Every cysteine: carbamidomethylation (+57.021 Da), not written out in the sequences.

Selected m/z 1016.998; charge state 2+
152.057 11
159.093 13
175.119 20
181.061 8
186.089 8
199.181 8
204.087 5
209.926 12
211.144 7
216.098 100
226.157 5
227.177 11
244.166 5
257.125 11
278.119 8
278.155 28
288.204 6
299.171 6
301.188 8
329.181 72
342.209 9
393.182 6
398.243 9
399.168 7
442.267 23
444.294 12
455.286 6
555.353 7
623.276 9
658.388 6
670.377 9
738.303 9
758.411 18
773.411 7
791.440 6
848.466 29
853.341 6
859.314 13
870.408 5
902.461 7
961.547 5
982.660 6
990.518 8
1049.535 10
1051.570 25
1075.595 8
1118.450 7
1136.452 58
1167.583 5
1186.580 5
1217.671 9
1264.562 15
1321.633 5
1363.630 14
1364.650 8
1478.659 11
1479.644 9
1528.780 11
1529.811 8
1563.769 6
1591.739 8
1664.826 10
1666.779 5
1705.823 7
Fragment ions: 278.155 [y2 +MK] | 393.182 [y3 +D] | 623.276 [y5 +ET] | 738.303 [y6 +D] | 853.341 [y7 +D] | 1136.452 [y9 +PW] | 1264.562 [y10 +K] | 1363.630 [y11 +V] | 1478.659 [y12 +D] | 1591.739 [y13 +L] | 216.098 [b2 +SQ] | 329.181 [b3 +I] | 442.267 [b4 +L] | 555.353 [b5 +L] | 670.377 [b6 +D] | 1118.450 [y9-H2O] | 301.188 [a3] | 199.181 [internal IL-CO] | 226.157 [internal KP] | 227.177 [internal IL] | 399.168 [internal PWD] | 455.286 [internal ILLD] | 159.093 [Imm-W]
Candidates, best first:
  SQILLDVKPWDDETDMK, probability 99%
Modifications: none
Cleavages seen: 12 of 16
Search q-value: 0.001
Neutral mass: 2031.981 Da
Residues whose order the peaks leave open: S1-Q2, P9-W10, E13-T14, M16-K17

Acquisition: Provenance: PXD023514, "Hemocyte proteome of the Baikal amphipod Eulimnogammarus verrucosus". Experimental condition: organism: Eulimnogammarus verrucosus; material: hemocytes. Digestion protease: trypsin. Measured on Q Exactive.